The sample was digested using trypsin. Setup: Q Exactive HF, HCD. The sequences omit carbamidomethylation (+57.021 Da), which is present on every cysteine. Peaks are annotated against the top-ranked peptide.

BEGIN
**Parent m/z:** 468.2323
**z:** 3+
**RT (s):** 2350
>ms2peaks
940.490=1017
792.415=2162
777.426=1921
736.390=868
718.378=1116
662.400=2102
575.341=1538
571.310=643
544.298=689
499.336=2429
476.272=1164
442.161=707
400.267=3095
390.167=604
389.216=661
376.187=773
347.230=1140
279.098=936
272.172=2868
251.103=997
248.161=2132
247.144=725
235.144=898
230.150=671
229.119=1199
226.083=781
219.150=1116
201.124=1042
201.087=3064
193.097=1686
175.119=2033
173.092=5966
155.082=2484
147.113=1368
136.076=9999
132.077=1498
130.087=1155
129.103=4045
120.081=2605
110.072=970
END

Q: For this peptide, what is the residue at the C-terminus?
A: Arginine [R].

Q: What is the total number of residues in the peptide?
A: It has 11 residues.

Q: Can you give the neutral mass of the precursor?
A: That works out to 1401.675 Da: (m/z − 1.00728) × 3.

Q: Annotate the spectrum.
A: y1 +R (175.119); y2 +P (272.172); y3 +K (400.267); y4 +V (499.336); y5 +Y (662.400); y6 +D (777.426); y6 2+ (389.216); y7 +Y (940.490); b2-NH3 (226.083); internal YYD (442.161); immonium Y (136.076)

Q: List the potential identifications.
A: NQGYYDYVKPR, probability 0.99

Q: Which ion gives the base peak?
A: The signal at m/z 136.076 corresponds to immonium Y, namely the immonium ion of tyrosine.

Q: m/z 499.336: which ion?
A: m/z 499.336 represents y4, namely the last 4 residues (VKPR), charge 1+.

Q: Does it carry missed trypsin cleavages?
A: There are none.